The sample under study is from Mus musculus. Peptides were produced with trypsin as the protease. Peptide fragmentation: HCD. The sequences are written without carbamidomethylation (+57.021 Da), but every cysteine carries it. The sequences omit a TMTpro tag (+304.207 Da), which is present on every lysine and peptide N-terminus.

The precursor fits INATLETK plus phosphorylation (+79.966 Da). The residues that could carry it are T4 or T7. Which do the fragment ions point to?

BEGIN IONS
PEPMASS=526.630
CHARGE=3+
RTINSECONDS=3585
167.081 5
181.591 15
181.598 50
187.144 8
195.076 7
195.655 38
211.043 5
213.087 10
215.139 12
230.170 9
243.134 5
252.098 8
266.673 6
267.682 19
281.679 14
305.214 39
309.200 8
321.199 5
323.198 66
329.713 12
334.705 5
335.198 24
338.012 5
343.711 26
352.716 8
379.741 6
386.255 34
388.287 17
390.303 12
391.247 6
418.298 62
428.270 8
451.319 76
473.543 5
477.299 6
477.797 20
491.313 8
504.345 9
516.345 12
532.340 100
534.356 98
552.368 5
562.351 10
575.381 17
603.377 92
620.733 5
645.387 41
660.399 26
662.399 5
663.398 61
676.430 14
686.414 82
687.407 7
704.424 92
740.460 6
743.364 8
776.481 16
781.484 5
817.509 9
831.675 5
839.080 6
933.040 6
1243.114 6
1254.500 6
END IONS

Judged by b4 at 704.424 and b5 at 817.509, the fit is to T7 and not to T4. It sits on T7: INATLET[+79.9663]K.

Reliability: near certain, 99%
Peak identities:
- internal TL-CO, 187.144
- internal TL, 215.139
- internal LE, 243.134
- y2-H3PO4++, 267.682
- tag ion, 305.214
- a1, 390.303
- b1, 418.298
- y1, 451.319
- a2, 504.345
- b2, 532.340
- y2-H3PO4, 534.356
- a3, 575.381
- b3, 603.377
- y3-H3PO4, 663.398
- a4, 676.430
- b4-H2O, 686.414
- b4, 704.424
- y3-H2O, 743.364
- y4-H3PO4, 776.481
- b5, 817.509